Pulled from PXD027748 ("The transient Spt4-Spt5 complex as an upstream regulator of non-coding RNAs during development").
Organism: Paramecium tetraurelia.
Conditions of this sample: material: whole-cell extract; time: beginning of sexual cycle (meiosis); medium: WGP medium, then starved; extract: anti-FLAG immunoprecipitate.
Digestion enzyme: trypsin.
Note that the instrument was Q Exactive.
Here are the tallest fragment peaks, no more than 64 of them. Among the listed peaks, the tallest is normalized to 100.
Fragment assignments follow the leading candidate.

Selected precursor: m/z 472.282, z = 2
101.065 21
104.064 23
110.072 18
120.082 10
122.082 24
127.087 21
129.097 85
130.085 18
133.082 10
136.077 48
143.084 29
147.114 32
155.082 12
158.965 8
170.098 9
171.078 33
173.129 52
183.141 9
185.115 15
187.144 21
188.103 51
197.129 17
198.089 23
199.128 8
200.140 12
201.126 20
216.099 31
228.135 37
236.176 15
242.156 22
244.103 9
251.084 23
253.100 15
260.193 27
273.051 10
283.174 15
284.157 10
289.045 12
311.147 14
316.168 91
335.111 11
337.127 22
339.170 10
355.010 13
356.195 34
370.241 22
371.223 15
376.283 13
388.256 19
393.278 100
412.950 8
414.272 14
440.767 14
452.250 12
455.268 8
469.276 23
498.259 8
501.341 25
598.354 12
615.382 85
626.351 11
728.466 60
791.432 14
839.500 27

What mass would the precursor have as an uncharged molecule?
With 1.00728 as the proton mass, (m/z − 1.00728) × 2 = 942.549 Da.

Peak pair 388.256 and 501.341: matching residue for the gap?
Gap 113.085: leucine or isoleucine (L/I), residue mass 113.084.

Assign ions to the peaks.
147.114: y1 +K, 260.193: y2 +I, 388.256: y3 +Q, 501.341: y4 +I, 615.382: y5 +N, 728.466: y6 +I, 216.099: b2 +NT, 130.085: y1-NH3, 598.354: y5-NH3, 198.089: b2-H2O, 188.103: a2, 356.195: internal NIQ, 469.276: internal INIQ

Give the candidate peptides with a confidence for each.
NTINIQIK
Est. probability: 0.99
Also possible: none

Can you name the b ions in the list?
b2.

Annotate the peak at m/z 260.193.
The ion y2 accounts for m/z 260.193: the last 2 residues (IK), charge 1+.